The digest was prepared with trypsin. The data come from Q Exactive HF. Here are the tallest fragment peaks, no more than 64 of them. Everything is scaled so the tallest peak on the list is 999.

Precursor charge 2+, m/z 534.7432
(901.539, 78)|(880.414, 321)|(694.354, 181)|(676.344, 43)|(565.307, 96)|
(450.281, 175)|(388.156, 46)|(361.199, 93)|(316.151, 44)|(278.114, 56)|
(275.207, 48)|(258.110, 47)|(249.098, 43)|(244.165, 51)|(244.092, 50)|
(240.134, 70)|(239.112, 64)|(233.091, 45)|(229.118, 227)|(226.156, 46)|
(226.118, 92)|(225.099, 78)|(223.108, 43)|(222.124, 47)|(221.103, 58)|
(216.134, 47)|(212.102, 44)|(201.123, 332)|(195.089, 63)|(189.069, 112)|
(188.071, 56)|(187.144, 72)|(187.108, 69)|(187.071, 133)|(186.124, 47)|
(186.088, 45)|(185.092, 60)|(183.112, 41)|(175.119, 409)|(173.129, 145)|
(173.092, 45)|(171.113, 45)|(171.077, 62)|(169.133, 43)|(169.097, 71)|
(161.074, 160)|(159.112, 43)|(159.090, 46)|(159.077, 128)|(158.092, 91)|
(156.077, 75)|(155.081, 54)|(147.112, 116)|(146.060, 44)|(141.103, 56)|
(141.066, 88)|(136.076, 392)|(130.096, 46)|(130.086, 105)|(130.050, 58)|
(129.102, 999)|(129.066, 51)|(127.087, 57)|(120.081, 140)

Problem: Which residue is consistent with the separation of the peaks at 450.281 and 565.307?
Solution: Delta = 115.026; match: aspartate (D) (residue mass 115.027).

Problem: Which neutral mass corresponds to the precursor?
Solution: 1067.472 Da, calculated as (m/z − 1.00728) × 2.

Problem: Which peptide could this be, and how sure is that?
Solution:
1) GMGEEDFKR (almost certain, 99%)

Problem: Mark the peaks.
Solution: y1 (175.119), y7 (880.414), y5 (694.354), y3 (450.281), a2 (161.074), immonium F (120.081), b2 (189.069), y4 (565.307), y1-NH3 (158.092), y5-H2O (676.344)

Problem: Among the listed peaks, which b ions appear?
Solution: b2.

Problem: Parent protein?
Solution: Serine hydroxymethyltransferase (An16g02970, A0A3F3RM43, Aspergillus niger), residues 404 to 412 (other genes whose proteins hold it: 3).